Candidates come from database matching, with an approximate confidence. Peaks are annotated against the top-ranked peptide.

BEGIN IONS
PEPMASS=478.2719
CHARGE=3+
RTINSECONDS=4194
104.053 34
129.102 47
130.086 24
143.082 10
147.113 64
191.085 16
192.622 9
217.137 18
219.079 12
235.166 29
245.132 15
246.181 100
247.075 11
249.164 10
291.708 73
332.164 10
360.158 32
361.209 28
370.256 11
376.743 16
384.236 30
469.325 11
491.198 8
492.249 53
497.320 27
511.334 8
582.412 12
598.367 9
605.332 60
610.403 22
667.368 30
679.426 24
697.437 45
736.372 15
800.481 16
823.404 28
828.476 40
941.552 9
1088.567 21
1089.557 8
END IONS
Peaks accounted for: y1 = 147.113; y2 = 246.181; y3 = 361.209; y4 = 492.249; y5 = 605.332; y6 = 736.372; y7 = 823.404; y11^2 = 667.368; b3 = 384.236; b3^2 = 192.622; b4 = 497.320; b4^2 = 249.164; b5 = 610.403; b6 = 697.437; b7 = 828.476; b8 = 941.552; y1-H2O = 129.102; y1-NH3 = 130.086; b6-H2O = 679.426; a4 = 469.325; a5 = 582.412; a7 = 800.481; int SM-CO = 191.085; int ML-CO = 217.137; int SM = 219.079; int ML = 245.132; int MD = 247.075; int LSM = 332.164; int LMD = 360.158; int MLMD = 491.198; int QRLL = 511.334; immonium M = 104.053
What it could be:
1. VQRLLSMLMDVK | 0.99
Mods: none
Calculated mass: 1431.7942 Da
Matched intensity: 83%
Cleavages seen: 10 of 11
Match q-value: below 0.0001
Source protein: Rho GTPase-activating protein 10 (Arhgap10, Q6Y5D8)
Location: 426-437
Species: Mus musculus

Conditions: The sample is from Mus musculus. Sample details: strain: NRAS-mutated mouse melanoma cells; material: cultured melanoma cells; medium: HAM F-12 with 10% fetal bovine serum; extract: anti-ARAF immunoprecipitation, on-bead tryptic digest. Peptides were produced with trypsin as the protease. Instrument: Q Exactive HF-X, HCD.